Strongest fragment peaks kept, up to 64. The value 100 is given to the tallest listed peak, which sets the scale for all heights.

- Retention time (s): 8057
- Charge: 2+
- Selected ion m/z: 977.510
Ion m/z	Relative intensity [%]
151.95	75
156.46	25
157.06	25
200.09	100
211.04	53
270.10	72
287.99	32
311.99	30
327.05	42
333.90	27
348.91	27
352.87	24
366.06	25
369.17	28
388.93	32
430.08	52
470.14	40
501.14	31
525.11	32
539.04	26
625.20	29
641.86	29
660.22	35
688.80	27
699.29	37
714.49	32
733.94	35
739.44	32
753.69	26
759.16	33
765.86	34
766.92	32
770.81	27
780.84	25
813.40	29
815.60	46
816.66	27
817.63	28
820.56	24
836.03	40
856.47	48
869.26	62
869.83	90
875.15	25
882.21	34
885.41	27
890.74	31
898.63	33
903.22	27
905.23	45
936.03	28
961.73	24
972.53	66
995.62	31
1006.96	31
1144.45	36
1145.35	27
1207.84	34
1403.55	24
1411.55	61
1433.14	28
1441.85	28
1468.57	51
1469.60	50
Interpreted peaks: 430.08 y(4)+, 501.14 y(5)+, 972.53 y(10)+, 1144.45 y(12)+, 1411.55 y(15)+, 1468.57 y(16)+, 869.26 y(19)++, 352.87 b(4)-H2O+, 525.11 b(6)-H2O+, 1145.35 y(12)+ iso1, 1469.60 y(16)+ iso1
Interpretation: SEPGDGGPIATTADLAALVAK
Confidence: 0.90
Modified residues: none; Molecular formula: C84H140N22O31; Monoisotopic mass: 1953.0055 Da; Share of listed intensity explained: 21%; Bonds covered: 7 of 20; From protein: Ribosomal RNA small subunit methyltransferase H (rsmH, Q0K6L6); Order not fixed by the main ion series: S1-E2, P3-D5, G7-I9, A10-T11, T12-A16, L18-K21

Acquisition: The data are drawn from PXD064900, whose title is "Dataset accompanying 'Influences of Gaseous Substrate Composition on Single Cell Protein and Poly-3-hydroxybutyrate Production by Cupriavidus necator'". The sample originates from Cupriavidus necator H16. Cupriavidus necator was grown in bioreactors on different H2:CO2 gas ratios (1:1, 3:1, 8:1) to study single cell protein and PHB production. Cell pellets were sampled on days 0, 1 and 7 for label-free proteomics to compare protein expression across gas ratios and time. Sample details: strain: H16 (ATCC 17699); material: cell pellet; medium: defined minimal medium DSM 55 modified. Protease used: trypsin. For these measurements the instrument was Orbitrap Fusion Lumos. Fragments were measured at unit resolution, so match them within 0.5 m/z.